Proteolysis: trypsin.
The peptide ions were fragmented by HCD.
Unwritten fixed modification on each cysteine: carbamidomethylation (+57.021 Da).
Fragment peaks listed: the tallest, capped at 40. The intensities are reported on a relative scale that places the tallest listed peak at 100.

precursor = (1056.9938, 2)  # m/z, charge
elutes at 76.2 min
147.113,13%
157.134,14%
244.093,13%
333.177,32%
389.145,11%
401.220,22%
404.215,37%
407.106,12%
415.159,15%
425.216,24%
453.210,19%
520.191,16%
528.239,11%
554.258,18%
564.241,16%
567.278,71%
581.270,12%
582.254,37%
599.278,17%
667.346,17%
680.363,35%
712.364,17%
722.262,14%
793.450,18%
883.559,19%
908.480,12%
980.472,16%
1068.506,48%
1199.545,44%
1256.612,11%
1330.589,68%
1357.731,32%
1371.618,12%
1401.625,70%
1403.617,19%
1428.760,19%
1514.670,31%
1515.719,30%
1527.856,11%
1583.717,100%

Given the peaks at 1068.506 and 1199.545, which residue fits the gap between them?
The spacing comes out at 131.039. That corresponds to methionine (M), residue mass 131.040.

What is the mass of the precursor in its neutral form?
The neutral mass is 2111.973 Da, from (m/z − 1.00728) × 2.

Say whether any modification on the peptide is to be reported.
No, there is none to report.

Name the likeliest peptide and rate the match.
ALGGGNELAMMCDIIYAGEK
Probability: 99%
Also possible: none

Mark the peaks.
147.113	y1
333.177	y3
404.215	y4
567.278	y5
680.363	y6
793.450	y7
908.480	y8
1068.506	y9
1199.545	y10
1330.589	y11
1401.625	y12
599.278	b7
712.364	b8
453.210	b6-NH3
581.270	b7-H2O
582.254	b7-NH3
157.134	a2
244.093	internal-NE
407.106	internal-MCD
520.191	internal-MCDI

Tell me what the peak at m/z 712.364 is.
m/z 712.364 represents b8, namely the first 8 residues (ALGGGNEL), charge 1+.

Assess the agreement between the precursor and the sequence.
The expected m/z is 1056.9918, making the error +1.9 ppm.